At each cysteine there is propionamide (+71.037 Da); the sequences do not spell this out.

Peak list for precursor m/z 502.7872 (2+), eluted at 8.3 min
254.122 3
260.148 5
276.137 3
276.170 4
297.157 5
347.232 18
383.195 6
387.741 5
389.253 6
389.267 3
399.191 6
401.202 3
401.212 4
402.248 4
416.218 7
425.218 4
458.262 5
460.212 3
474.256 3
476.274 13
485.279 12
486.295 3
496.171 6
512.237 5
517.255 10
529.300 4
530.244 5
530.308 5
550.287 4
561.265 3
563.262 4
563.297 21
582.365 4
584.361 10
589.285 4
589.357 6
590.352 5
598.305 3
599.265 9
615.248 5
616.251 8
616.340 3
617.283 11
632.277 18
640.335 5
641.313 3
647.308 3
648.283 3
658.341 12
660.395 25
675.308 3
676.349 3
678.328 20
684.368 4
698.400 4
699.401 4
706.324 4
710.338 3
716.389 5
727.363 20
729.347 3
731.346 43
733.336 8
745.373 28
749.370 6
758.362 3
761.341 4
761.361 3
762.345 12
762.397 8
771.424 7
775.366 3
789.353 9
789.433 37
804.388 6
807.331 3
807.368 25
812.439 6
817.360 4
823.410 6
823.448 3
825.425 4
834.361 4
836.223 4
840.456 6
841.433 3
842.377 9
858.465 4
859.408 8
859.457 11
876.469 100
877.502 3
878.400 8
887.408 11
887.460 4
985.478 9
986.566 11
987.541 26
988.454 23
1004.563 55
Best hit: KSEALESIK
Certainty: firm, 99%
Competing matches: n/a
Mods: none; Intensity explained: 39%; Protein match: Early endosome antigen 1 (EEA1, Q15075); Location: 791-799; Stretches of unproven order: none
Fragment assignments:
347.232: y3
399.191: b4-NH3
401.202: internal SEAL
416.218: b4
458.262: y4-H2O
476.274: y4
529.300: b5
589.357: y5
640.335: b6-H2O
641.313: b6-NH3
658.341: b6
660.395: y6
727.363: b7-H2O
745.373: b7
771.424: y7-H2O
789.433: y7
840.456: b8-H2O
841.433: b8-NH3
858.465: b8
876.469: y8
1004.563: parent

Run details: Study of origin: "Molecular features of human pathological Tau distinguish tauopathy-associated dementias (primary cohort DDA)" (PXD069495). The sample comes from Homo sapiens. Recorded for this sample: material: cerebral cortex; clinical group: Alzheimer disease; extract: sarkosyl-insoluble fraction. The proteins had been digested by trypsin. The instrument used was timsTOF Pro.